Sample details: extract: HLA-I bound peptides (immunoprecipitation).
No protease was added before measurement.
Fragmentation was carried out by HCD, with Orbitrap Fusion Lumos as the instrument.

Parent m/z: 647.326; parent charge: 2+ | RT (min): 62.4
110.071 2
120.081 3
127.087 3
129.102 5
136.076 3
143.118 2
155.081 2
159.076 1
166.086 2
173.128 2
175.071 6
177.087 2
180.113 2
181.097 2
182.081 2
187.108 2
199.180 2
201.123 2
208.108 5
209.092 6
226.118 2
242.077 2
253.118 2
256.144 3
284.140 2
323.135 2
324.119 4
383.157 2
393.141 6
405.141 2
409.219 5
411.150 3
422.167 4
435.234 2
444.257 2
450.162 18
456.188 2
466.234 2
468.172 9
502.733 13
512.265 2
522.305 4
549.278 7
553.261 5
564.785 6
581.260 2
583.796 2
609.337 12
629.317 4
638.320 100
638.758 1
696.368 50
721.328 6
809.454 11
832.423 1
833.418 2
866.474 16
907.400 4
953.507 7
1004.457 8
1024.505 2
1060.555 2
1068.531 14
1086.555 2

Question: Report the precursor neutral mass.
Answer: Taking the proton mass 1.00728 off the m/z and then multiplying by 2 gives 1292.637 Da.

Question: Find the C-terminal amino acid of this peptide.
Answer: F, phenylalanine.

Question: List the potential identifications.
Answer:
1. QPDSGISSIRSF	99%

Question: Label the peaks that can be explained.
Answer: {"y1": 166.086, "y2": 253.118, "y3": 409.219, "y4": 522.305, "y5": 609.337, "y6": 696.368, "y7": 809.454, "y8": 866.474, "y9": 953.507, "y10": 1068.531, "b2": 226.118, "b11++": 564.785, "b2-H2O": 208.108, "b2-NH3": 209.092, "b3-H2O": 323.135, "b3-NH3": 324.119, "b4-NH3": 411.150, "b5-NH3": 468.172, "b6-NH3": 581.260, "b10-NH3": 1024.505, "b10-H2O++": 512.265, "p-H2O++": 638.320, "internal IS-CO": 173.128, "internal SS": 175.071, "internal IS": 201.123, "internal SSIR": 444.257, "imm. F": 120.081}